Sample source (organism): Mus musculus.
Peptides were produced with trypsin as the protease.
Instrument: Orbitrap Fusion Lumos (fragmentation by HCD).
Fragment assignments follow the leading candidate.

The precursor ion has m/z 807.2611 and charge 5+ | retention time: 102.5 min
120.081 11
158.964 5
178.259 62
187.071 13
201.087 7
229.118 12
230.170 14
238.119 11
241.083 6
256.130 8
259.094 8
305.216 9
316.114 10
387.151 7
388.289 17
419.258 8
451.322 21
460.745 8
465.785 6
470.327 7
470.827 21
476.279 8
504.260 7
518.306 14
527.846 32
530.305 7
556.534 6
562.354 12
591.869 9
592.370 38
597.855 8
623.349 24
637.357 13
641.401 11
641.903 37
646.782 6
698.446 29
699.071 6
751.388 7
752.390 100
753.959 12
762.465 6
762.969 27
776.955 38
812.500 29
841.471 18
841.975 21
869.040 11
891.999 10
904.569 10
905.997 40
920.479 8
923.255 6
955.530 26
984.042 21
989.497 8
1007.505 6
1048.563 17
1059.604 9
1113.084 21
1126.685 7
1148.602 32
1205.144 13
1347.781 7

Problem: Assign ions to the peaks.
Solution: y1 +K[TMTpro] at 451.322 | y3^2 +GK[TMTpro] at 470.827 | y4^2 +N at 527.846 | y5^2 +E at 592.370 | y6^2 +V at 641.903 | y7^2 +L at 698.446 | y8^2 +E at 762.969 | y9^2 +V at 812.500 | y10^2 +I at 869.040 | y11^2 +A at 904.569 | b1 +[TMTpro]-N at 419.258 | b2 +G at 476.279 | b3 +F at 623.349 | b4 +E at 752.390 | b6 +PA at 920.479 | b7 +S at 1007.505 | b9^2 +LK[TMTpro] at 776.955 | b10^2 +E at 841.471 | b11^2 +E at 905.997 | b12^2 +V at 955.530 | b13^2 +G at 984.042 | b14^2 +E at 1048.563 | b15^2 +E at 1113.084 | b16^2 +A at 1148.602 | b17^2 +I at 1205.144 | y8-18^2 at 753.959 | b7-18 at 989.497 | internal-GE at 187.071 | internal-EA at 201.087 | internal-EV at 229.118 | internal-PAS-18 at 238.119 | internal-EE-18 at 241.083 | internal-PAS at 256.130 | internal-EE at 259.094 | internal-GEE at 316.114 | internal-GEEA at 387.151 | internal-K[TMTpro]E at 562.354 | internal-SLK[TMTpro]E at 762.465 | imm F at 120.081 | cleaved tag at 305.216 | b10^2 iso1 at 841.975

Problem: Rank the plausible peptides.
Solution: [TMTpro]-NGFEPASLK[TMTpro]EEVGEEAIVELVENGK[TMTpro]K[TMTpro] [0.99]

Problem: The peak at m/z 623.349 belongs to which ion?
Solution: m/z 623.349 is due to b3, that is, the first 3 residues (NGF), charge 1+.

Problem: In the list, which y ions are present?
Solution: y1, y3, y4, y5, y6, y7, y8, y9, y10 and y11.